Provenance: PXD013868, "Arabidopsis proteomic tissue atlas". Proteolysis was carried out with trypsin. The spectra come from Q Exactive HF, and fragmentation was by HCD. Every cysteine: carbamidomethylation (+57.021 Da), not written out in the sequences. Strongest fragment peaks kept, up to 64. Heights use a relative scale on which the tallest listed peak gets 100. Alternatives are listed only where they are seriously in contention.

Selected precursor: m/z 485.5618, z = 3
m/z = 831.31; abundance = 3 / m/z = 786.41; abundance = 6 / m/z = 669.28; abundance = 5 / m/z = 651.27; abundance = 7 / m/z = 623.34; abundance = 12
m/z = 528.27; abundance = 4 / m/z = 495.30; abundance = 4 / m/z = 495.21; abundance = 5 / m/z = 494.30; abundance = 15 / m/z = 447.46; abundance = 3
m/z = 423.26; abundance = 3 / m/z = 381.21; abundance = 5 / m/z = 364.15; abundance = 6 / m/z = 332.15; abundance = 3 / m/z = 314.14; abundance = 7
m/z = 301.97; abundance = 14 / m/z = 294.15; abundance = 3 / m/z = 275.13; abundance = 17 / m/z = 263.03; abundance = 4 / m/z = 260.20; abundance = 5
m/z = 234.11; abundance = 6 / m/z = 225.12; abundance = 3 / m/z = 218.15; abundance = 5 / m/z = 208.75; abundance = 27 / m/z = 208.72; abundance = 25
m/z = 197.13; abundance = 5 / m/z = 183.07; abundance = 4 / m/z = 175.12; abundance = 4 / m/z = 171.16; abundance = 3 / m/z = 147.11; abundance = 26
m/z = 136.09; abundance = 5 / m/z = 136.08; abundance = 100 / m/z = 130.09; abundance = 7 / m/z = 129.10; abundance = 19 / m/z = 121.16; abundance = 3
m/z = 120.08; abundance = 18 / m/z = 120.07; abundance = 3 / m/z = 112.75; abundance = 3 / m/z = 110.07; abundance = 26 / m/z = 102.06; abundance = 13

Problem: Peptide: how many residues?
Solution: Peptide length = 12 residues.

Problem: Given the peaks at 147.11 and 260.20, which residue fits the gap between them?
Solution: The peaks are 113.09 apart, matching leucine or isoleucine (L/I) with residue mass 113.08.

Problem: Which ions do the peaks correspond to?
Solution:
136.08,immonium Y
147.11,y1
110.07,immonium H
129.10,y1-H2O
275.13,b2
494.30,y4
102.06,immonium E
623.34,y5
130.09,y1-NH3
314.14,b3-H2O
651.27,b6-H2O
364.15,YEA internal
786.41,y6
260.20,y2
495.21,b4
669.28,b6
332.15,b3
423.26,y3

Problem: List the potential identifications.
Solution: HHGYSSYEAYIK (prob. 0.99)

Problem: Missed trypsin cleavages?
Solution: No site was missed.